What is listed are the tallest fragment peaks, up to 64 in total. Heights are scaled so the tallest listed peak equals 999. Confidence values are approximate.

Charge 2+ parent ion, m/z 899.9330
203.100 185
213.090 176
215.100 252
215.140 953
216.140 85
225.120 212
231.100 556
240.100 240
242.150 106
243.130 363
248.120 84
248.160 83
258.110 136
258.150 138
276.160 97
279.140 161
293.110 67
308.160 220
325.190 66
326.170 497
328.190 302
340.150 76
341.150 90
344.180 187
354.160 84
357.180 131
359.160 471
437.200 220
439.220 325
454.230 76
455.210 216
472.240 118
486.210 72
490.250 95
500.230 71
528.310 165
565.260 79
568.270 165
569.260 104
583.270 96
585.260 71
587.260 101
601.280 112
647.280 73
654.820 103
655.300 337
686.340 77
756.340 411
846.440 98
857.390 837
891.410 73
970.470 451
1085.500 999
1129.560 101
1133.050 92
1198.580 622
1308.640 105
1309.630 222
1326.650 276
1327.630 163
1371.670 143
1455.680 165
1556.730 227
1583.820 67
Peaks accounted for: {"a2": 215.140, "b2-H2O": 225.120, "QL internal": 242.150, "b2": 243.130, "EQ internal": 258.110, "y2-H2O": 258.150, "y2": 276.160, "b3-H2O": 326.170, "b3": 344.180, "y3": 439.220, "b4-H2O": 455.210, "ITEQ internal": 472.240, "y4": 568.270, "b5-H2O": 583.270, "b5": 601.280, "y11-H2O++": 654.820, "y5": 655.300, "y6": 756.340, "y7": 857.390, "precursor-NH3++": 891.410, "y8": 970.470, "y9": 1085.500, "y10": 1198.580, "y11-H2O": 1308.640, "y11-NH3": 1309.630, "y11": 1326.650, "y12": 1455.680, "y13": 1556.730}
Shortlist: {"EITEQLDITTSEYEK": "99%"}
Backbone bonds with an ion: 12 of 14
Precursor neutral mass: 1797.851 Da
Termini: one end was not made by the enzyme

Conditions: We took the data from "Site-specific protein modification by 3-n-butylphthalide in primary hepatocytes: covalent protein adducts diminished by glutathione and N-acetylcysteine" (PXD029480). Species sampled: Rattus norvegicus. Primary rat hepatocyte proteins digested and analysed by LC-MS/MS on a Q Exactive HF-X to identify 3-OH-NBP-modified Cys, Lys and Ser sites. For digestion, trypsin was used. Data were collected on Q Exactive HF-X.